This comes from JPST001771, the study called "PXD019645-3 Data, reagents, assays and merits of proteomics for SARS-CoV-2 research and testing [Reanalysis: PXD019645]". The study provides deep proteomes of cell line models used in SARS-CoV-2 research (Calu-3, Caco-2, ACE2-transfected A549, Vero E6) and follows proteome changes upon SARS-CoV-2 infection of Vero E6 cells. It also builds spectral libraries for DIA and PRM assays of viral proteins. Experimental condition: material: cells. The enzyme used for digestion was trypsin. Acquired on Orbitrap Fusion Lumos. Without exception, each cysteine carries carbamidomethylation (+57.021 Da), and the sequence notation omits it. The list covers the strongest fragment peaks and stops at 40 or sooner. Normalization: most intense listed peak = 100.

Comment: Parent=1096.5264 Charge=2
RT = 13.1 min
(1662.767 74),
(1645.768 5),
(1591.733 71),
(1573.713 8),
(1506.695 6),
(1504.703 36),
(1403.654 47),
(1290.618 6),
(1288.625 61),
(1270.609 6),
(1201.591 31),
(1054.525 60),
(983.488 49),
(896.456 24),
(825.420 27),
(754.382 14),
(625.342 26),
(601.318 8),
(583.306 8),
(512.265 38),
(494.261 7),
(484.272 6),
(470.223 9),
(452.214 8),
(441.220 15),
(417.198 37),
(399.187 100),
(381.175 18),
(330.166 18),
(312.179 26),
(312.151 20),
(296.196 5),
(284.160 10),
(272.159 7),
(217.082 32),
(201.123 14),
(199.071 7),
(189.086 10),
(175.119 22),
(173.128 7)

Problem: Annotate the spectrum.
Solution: 175.119 y1, 312.179 y2, 441.220 y3, 625.342 y5, 754.382 y6, 825.420 y7, 896.456 y8, 983.488 y9, 1054.525 y10, 1201.591 y11, 1288.625 y12, 1403.654 y13, 1504.703 y14, 1591.733 y15, 1662.767 y16, 217.082 b2, 330.166 b3, 417.198 b4, 601.318 b6, 1270.609 y12-H2O, 1573.713 y15-H2O, 199.071 b2-H2O, 312.151 b3-H2O, 399.187 b4-H2O, 583.306 b6-H2O, 189.086 a2, 173.128 int. LS-CO, 201.123 int. LS, 272.159 int. SIA

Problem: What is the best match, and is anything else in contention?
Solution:
1. DTLSIASTDSFASAAELAEHR, 99%

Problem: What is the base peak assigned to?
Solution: That peak, m/z 399.187, is b4-H2O: the first 4 residues (DTLS), charge 1+ after loss of water.